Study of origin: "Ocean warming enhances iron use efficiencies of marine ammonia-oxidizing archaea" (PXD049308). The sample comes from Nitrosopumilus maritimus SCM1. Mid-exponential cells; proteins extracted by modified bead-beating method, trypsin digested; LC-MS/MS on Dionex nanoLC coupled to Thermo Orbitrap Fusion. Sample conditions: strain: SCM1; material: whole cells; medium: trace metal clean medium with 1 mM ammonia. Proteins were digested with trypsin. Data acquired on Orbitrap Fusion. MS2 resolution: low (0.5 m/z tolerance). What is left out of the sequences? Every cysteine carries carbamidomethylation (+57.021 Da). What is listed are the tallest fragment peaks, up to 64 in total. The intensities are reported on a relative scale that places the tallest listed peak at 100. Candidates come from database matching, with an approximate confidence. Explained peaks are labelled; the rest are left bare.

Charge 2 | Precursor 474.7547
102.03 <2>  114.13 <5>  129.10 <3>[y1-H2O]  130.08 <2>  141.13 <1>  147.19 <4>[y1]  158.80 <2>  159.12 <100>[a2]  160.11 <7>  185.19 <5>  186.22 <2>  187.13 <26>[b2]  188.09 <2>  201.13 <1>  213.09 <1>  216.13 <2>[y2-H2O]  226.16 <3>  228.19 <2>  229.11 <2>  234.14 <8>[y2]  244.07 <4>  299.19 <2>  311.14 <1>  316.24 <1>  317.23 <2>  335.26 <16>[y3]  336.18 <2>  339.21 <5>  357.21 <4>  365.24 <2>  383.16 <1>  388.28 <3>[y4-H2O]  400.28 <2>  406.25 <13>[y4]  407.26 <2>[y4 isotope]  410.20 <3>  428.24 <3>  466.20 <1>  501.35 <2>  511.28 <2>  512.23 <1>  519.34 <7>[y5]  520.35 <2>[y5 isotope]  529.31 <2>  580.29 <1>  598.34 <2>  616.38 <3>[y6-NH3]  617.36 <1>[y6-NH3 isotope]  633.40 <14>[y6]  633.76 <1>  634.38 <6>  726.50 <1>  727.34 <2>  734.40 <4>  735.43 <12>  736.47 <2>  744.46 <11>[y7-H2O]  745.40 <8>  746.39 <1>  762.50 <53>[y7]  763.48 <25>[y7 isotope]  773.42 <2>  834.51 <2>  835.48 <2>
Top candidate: SVENLATSK
Estimated confidence: confident, 99%
PTMs: none; Elemental formula: C39H69N11O16; Precursor error: +2.6 ppm; Bonds covered: 7 of 8; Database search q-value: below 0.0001; Protein match: Small ribosomal subunit protein eS8 (rps8e, A9A203); Residues: 4-12; Species: Nitrosopumilus maritimus; Observed mass: 947.495 Da